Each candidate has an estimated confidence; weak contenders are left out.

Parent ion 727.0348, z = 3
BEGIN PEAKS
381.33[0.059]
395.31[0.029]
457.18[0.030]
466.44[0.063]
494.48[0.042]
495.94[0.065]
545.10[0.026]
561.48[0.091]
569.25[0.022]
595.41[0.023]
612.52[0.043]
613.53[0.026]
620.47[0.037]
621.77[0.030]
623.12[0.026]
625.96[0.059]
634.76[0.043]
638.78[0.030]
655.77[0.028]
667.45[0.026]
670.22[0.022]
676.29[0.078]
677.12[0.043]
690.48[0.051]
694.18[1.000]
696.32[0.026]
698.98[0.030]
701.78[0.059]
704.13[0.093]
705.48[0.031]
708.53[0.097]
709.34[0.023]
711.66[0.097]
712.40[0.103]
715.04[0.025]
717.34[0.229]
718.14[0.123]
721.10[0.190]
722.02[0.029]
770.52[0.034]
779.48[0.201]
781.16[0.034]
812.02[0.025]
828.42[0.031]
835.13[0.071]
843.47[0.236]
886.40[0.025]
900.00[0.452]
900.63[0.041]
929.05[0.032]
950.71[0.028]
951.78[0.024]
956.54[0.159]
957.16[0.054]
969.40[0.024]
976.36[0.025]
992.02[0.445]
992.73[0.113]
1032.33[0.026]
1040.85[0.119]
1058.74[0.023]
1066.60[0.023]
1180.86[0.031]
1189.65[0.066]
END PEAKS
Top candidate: VPALIQRPDMETVC(+57.02)TTYGK [99%]
Modified residues: carbamidomethylation on C14; Chemical formula: C94H155N25O30S2; Theoretical neutral mass: 2178.0813 Da; Mass error: +0.6 ppm; Bond coverage: 11 of 18; Stretches of unproven order: R7-D9, V13-C14, T15-K19
Annotation:
b4: 381.33
b5: 494.48
b9++: 495.94
b10++: 561.48
y5: 569.25
y10++: 595.41
b11++: 625.96
y18+++: 694.18
y6-NH3: 712.40
b13-NH3++ or b13-H2O++: 717.34
precursor-H2O+++: 721.10
y13++: 779.48
y7: 828.42
y14++: 843.47
y15++: 900.00
y16++: 956.54
y17++: 992.02
y18++: 1040.85
y10: 1189.65

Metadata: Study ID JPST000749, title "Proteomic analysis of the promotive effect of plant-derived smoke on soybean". Sample conditions: organism: Glycine max (soybean). Protein digestion was performed with trypsin. Instrument: LTQ Orbitrap. Low-resolution MS/MS; allow 0.5 m/z on fragment masses.